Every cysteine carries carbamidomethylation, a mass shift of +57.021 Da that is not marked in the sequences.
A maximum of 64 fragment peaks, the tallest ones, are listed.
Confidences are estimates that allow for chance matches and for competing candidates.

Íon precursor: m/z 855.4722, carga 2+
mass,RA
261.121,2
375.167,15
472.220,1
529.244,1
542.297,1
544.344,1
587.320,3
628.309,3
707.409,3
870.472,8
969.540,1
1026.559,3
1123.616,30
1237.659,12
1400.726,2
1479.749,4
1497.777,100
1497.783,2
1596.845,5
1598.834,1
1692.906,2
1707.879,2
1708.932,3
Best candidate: IVPYNPGVYYQGIVK
Assignment confidence: high
Modifications: none; Calculated monoisotopic mass: 1708.9188 Da; Mass error: +6.4 ppm; Intensity explained: 92%; Backbone bonds with an ion: 10 of 14; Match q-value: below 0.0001; Protein: T9SS C-terminal target domain-containing protein (D1632_11810, A0A3M7L6U2); Protein positions: 120-134
Identified fragments: y5 = 544.34, y6 = 707.41, y7 = 870.47, y8 = 969.54, y9 = 1026.56, y10 = 1123.62, y11 = 1237.66, y12 = 1400.73, y13 = 1497.78, y14 = 1596.85, b5 = 587.32, int(PYN) = 375.17, int(PYNP) = 472.22, int(PYNPG) = 529.24, int(PYNPGV) = 628.31

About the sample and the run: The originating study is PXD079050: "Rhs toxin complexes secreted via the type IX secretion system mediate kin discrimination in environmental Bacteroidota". In terms of species, the sample is from Chryseobacterium nematophagum. Conditions of this sample: material: culture supernatant (secreted proteins); genotype: wild type; time: overnight culture; extract: TCA precipitation. The protease used was trypsin. Recorded on timsTOF HT.